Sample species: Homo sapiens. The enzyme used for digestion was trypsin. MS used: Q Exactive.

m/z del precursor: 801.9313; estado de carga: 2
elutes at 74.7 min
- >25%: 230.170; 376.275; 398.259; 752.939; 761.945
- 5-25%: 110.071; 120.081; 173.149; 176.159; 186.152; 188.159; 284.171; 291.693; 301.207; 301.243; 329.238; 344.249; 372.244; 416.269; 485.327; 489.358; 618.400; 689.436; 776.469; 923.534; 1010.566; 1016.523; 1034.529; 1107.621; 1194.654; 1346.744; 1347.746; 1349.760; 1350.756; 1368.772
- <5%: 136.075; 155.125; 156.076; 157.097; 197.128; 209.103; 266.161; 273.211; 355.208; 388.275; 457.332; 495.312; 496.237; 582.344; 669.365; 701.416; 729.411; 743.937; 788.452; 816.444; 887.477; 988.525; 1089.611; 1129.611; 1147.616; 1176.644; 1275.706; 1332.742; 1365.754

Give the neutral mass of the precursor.
1601.848 Da, which is the difference m/z − 1.00728 multiplied by 2.

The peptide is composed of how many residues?
The peptide is 10 residues long.

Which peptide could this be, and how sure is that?
[+229.1629]-VS[+79.9663]PSFSAELK[+229.1629]
Certainty: 99%

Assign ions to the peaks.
{"y1": 376.275, "y2": 489.358, "y3": 618.400, "y4": 689.436, "y5": 776.469, "y6": 923.534, "y7": 1010.566, "y8": 1107.621, "b1": 329.238, "b2": 496.237, "y8-H2O": 1089.611, "y9-H3PO4": 1176.644, "b2-H3PO4": 398.259, "b3-H3PO4": 495.312, "b4-H3PO4": 582.344, "b5-H3PO4": 729.411, "b6-H3PO4": 816.444, "b7-H3PO4": 887.477, "b8-H3PO4": 1016.523, "b9-H3PO4": 1129.611, "a1": 301.243, "precursor-H3PO4++": 752.939, "immonium F": 120.081, "whole tag": 230.170}